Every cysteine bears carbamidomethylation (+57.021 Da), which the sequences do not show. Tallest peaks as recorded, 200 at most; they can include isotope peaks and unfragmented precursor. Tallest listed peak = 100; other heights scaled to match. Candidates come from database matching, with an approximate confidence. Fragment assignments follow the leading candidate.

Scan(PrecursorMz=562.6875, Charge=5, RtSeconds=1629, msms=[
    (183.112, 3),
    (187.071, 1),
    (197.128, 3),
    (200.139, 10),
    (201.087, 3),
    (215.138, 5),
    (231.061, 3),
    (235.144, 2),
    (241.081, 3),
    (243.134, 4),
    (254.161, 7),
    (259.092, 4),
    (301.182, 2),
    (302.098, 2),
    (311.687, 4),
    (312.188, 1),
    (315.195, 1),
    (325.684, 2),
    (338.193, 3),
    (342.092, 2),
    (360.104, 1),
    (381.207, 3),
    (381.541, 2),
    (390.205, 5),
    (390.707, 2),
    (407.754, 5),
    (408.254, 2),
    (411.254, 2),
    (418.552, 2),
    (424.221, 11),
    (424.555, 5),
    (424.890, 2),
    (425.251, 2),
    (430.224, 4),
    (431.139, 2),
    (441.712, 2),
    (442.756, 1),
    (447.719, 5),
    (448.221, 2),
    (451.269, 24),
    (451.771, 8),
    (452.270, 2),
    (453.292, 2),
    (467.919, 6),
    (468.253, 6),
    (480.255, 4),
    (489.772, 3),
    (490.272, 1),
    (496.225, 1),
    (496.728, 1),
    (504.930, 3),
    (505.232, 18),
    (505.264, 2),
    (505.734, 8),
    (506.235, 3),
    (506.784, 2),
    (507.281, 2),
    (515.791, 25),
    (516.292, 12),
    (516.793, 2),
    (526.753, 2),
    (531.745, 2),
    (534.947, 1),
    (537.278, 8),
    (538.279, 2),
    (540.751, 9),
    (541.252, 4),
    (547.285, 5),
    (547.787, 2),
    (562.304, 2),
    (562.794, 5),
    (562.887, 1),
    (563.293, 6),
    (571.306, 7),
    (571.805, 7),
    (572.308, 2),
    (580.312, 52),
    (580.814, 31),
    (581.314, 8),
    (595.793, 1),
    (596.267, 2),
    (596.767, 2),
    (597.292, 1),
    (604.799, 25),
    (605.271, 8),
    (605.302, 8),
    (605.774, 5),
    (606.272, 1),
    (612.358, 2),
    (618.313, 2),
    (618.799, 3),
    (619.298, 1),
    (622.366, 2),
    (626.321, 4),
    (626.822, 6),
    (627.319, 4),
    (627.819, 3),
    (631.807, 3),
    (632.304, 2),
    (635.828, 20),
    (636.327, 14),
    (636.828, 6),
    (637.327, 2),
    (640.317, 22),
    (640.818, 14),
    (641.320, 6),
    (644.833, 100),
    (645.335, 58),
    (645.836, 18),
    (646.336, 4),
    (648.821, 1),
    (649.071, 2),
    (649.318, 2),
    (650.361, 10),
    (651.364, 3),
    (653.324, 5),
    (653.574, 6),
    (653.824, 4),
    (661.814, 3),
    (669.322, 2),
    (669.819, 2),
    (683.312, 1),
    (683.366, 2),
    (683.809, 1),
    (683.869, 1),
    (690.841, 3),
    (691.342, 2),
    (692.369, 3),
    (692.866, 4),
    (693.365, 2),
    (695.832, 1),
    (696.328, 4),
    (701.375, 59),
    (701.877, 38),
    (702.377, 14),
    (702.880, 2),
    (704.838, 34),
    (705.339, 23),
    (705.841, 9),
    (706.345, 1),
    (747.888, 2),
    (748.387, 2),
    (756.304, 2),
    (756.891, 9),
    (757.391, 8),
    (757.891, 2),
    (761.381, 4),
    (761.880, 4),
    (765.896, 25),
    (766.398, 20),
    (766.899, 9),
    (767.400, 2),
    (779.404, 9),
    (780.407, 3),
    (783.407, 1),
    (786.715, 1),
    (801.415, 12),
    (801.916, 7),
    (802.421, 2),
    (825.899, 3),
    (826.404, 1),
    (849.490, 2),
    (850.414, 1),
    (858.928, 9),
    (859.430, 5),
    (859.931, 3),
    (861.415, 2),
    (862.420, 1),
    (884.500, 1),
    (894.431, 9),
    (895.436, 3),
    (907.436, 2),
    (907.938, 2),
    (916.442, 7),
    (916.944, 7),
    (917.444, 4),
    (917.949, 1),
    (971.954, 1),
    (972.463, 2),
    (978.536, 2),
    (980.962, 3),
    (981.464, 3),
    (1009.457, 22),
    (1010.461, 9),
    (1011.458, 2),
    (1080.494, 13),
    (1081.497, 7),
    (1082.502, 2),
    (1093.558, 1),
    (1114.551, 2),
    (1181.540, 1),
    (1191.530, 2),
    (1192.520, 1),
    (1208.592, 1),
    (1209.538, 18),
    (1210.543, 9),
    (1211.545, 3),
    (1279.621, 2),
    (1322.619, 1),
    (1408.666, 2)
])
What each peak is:
315.195  y5(2+)
407.754  y7(2+) +GK
451.269  y8(2+) +S
301.182  y8(3+)
515.791  y9(2+) +E
580.312  y10(2+) +E
644.833  y11(2+) +E
430.224  y11(3+)
701.375  y12(2+) +I
467.919  y12(3+)
765.896  y13(2+) +E
801.415  y14(2+) +A
858.928  y15(2+) +D
916.442  y16(2+) +D
980.962  y17(2+) +E
200.139  b2 +AK
453.292  b4 +PR
849.490  b8
425.251  b8(2+)
978.536  b9 +E
489.772  b9(2+)
1093.558  b10 +D
547.285  b10(2+)
1208.592  b11 +D
604.799  b11(2+)
1279.621  b12 +A
640.317  b12(2+)
1408.666  b13 +E
704.838  b13(2+)
761.381  b14(2+) +I
825.899  b15(2+) +E
612.358  y5-NH3
884.500  y8-NH3
442.756  y8-NH3(2+)
506.784  y9-H2O(2+)
507.281  y9-NH3(2+)
571.306  y10-H2O(2+)
635.828  y11-H2O(2+)
692.369  y12-H2O(2+)
692.866  y12-NH3(2+)
756.891  y13-H2O(2+)
850.414  y15-NH3(2+)
907.436  y16-H2O(2+)
971.954  y17-H2O(2+)
183.112  b2-NH3
595.793  b11-H2O(2+)
631.807  b12-NH3(2+)
695.832  b13-H2O(2+)
696.328  b13-NH3(2+)
187.071  internal EG
201.087  internal AE
215.138  internal LE-CO
231.061  internal DD
241.081  internal EE-H2O
243.134  internal LE
254.161  internal PR
259.092  internal EE
302.098  internal DDA
342.092  internal EDD-H2O
360.104  internal EDD
431.139  internal EDDA
480.255  internal PRPE
537.278  internal PRPEG
650.361  internal PRPEGL
408.254  y7(2+) isotope
451.771  y8(2+) isotope
452.270  y8(2+) 2nd isotope
468.253  y12(3+) isotope
490.272  b9(2+) isotope
516.292  y9(2+) isotope
516.793  y9(2+) 2nd isotope
538.279  internal PRPEG isotope
547.787  b10(2+) isotope
571.805  y10-H2O(2+) isotope
572.308  y10-H2O(2+) 2nd isotope
580.814  y10(2+) isotope
581.314  y10(2+) 2nd isotope
605.302  b11(2+) isotope
632.304  b12-NH3(2+) isotope
636.327  y11-H2O(2+) isotope
636.828  y11-H2O(2+) 2nd isotope
637.327  y11-H2O(2+) 3rd isotope
640.818  b12(2+) isotope
641.320  b12(2+) 2nd isotope
645.335  y11(2+) isotope
645.836  y11(2+) 2nd isotope
646.336  y11(2+) 3rd isotope
651.364  internal PRPEGL isotope
693.365  y12-NH3(2+) isotope
701.877  y12(2+) isotope
702.377  y12(2+) 2nd isotope
702.880  y12(2+) 3rd isotope
705.339  b13(2+) isotope
705.841  b13(2+) 2nd isotope
706.345  b13(2+) 3rd isotope
757.391  y13-H2O(2+) isotope
757.891  y13-H2O(2+) 2nd isotope
761.880  b14(2+) isotope
766.398  y13(2+) isotope
766.899  y13(2+) 2nd isotope
767.400  y13(2+) 3rd isotope
801.916  y14(2+) isotope
802.421  y14(2+) 2nd isotope
826.404  b15(2+) isotope
859.430  y15(2+) isotope
859.931  y15(2+) 2nd isotope
907.938  y16-H2O(2+) isotope
916.944  y16(2+) isotope
917.444  y16(2+) 2nd isotope
917.949  y16(2+) 3rd isotope
972.463  y17-H2O(2+) isotope
981.464  y17(2+) isotope
Top hit: AKPRPEGLEDDAEIEEESGKGQLRR
Certainty: 99%
Other contenders: -
Modifications: none
Bond coverage: 14 of 24
Protein match: Mitochondrial import receptor subunit-like protein (CTHT_0062880, G0SE88)
Position in protein: 277-301
Order not fixed by the main ion series: A1-K2, P3-R4, P5-L8, G19-K20, G21-R25

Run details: The sample was obtained from Thermochaetoides thermophila. Sample conditions: material: purified mitochondrial complex I. Cleavage enzyme: trypsin. The instrument in this experiment was Orbitrap Fusion Lumos; ions were fragmented by HCD.